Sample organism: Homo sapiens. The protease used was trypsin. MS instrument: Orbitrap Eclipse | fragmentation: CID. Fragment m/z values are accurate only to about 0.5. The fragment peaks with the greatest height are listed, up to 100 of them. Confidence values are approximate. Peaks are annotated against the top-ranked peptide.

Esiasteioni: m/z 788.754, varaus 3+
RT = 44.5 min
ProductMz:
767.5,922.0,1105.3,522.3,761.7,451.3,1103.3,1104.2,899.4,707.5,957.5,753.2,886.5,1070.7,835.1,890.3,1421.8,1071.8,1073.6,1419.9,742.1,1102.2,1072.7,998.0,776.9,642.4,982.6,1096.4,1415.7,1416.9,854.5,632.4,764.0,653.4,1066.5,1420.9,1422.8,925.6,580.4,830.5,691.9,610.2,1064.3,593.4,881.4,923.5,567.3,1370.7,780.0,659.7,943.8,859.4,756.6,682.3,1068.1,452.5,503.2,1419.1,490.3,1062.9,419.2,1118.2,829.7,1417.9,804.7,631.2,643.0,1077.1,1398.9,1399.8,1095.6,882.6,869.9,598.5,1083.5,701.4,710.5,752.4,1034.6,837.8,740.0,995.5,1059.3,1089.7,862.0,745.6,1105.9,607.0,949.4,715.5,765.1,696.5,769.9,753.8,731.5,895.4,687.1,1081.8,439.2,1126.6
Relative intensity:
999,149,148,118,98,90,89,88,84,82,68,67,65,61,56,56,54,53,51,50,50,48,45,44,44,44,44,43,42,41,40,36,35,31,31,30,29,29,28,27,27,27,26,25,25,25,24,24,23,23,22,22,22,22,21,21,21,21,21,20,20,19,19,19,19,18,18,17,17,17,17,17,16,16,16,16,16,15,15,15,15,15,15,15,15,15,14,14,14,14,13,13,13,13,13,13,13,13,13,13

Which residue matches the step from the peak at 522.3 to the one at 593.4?
The interval measures 71.1 and matches alanine (A), residue mass 71.0.

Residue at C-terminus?
K = lysine.

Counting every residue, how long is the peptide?
16 residues in total.

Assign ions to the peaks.
m/z 451.3: y1
m/z 522.3: y2
m/z 593.4: y3
m/z 707.5: y4
m/z 881.4: y6
m/z 982.6: y7
m/z 835.1: y13^2
m/z 899.4: y14^2
m/z 567.3: b2
m/z 642.4: b8^2
m/z 886.5: b13^2
m/z 922.0: b14^2
m/z 452.5: y1+i
m/z 882.6: y6+i

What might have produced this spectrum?
(+304.21)-M(+15.99)DENRFVAVTSSNAAK(+304.21) (confidence 0.99)

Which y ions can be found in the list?
y1, y2, y3, y4, y6, y7, y13 and y14.

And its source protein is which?
Dihydropyrimidinase-related protein 5 (DPYSL5, Q9BPU6), residues 368 to 383.